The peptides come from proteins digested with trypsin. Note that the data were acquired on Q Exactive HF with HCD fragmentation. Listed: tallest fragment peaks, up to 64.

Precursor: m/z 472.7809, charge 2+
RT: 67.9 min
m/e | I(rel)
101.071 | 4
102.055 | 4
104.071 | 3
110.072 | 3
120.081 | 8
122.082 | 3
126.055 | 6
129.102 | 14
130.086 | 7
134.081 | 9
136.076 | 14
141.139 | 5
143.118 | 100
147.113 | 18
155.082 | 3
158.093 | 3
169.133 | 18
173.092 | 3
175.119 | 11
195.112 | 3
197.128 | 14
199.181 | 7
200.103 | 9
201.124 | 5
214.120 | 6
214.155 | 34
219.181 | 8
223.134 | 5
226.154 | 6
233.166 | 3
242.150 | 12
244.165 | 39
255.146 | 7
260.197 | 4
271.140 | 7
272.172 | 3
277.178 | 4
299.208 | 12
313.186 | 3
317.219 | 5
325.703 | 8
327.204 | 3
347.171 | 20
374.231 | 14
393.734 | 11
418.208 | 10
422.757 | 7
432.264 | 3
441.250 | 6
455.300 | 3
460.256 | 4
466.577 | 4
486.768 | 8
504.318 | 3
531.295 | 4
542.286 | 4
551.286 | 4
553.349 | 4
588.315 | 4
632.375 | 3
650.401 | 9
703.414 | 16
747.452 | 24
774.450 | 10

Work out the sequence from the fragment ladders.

Precursor m/z = 472.7809, charge = 2+, neutral mass = 943.547 Da.

y-ion series, C-terminus onward, starting at 19.018 (water plus a proton):
y1 147.113: +128.095 = K
y2 244.165: +97.052 = P
y4 504.318: +260.153 = perhaps F + L/I (order unknown)
y5 632.375: +128.057 = Q
y6 703.414: +71.039 = A
y7 774.450: +71.036 = A
Last y ion to MH+: 170.10 = L/I with the terminal +57.02

b ladder, starting at 1.007 for a proton, read from the N-terminus:
b2 242.150: +241.143 = perhaps L/I + Q (order unknown)
b3 313.186: +71.036 = A
b4 441.250: +128.064 = Q
b5 588.315: +147.065 = F
Subtract the last b ion from the whole peptide (MH+, less water): 338.23 = a gap (residues unknown)

From b 588.315, y 244.165 and the neutral mass: 113.08 = L/I

The matched peptide is (+57.02)-LAAQFIPK, calculated mass 943.549 Da. Note that the steps do not separate L from I.

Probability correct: 85%
Peak assignments: 101.071 = imm. Q, 120.081 = imm. F, 129.102 = y1-H2O+, 130.086 = y1-NH3+, 143.118 = a1+, 147.113 = y1+, 200.103 = internal-AQ, 214.155 = a2+, 226.154 = y2-H2O+, 242.150 = b2+, 244.165 = y2+, 271.140 = internal-AAQ, 313.186 = b3+, 347.171 = internal-AQF, 418.208 = internal-AAQF, 441.250 = b4+, 460.256 = internal-AQFI, 504.318 = y4+, 588.315 = b5+, 632.375 = y5+, 703.414 = y6+, 774.450 = y7+